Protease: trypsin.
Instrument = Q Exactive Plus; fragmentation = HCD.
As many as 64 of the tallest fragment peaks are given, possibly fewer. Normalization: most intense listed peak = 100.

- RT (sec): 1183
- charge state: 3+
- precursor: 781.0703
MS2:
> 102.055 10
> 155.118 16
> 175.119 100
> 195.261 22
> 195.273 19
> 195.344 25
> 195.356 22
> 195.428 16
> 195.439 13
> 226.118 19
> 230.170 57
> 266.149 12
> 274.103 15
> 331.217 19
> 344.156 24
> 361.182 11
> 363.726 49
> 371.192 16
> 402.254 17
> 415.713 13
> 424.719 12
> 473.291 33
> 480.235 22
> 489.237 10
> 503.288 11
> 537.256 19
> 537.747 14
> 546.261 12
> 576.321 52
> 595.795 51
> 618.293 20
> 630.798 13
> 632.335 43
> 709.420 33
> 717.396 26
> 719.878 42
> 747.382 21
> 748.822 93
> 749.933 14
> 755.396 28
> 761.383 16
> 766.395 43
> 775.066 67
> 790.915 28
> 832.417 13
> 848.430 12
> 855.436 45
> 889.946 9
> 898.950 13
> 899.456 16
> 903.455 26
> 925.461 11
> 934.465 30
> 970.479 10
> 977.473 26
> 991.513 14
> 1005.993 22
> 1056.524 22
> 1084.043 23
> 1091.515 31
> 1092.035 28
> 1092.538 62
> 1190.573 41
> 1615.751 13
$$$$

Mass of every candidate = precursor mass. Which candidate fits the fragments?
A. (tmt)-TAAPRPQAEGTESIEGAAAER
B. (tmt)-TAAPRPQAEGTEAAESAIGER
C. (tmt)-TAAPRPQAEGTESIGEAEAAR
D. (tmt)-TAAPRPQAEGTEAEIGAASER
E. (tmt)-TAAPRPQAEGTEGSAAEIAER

Option B. For the b and y ions, the match counts are 14 for A, 22 for B, 14 for C, 16 for D and 14 for E.

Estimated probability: 99%
Assignments: 175.119 y1, 775.066 precursor-H2O³⁺, 230.170 intact tag, 576.321 b9²⁺, 363.726 b5²⁺, 855.436 b15²⁺, 632.335 y6, 719.878 b12²⁺, 1190.573 y12, 709.420 b5-NH3, 473.291 b3, 934.465 b17²⁺, 790.915 b14²⁺, 755.396 b13²⁺, 903.455 y9, 344.156 y3-NH3, 1084.043 b20²⁺, 1005.993 y20²⁺, 226.118 internal PQ, 331.217 b1, 402.254 b2, 761.383 y7, 371.192 internal AIGE, 899.456 b16²⁺ iso1, 832.417 y8, 898.950 b16²⁺, 1615.751 y16, 361.182 y3, 503.288 b8-NH3²⁺, 925.461 b17-H2O²⁺, 102.055 immonium E, 970.479 y19²⁺, 889.946 b16-H2O²⁺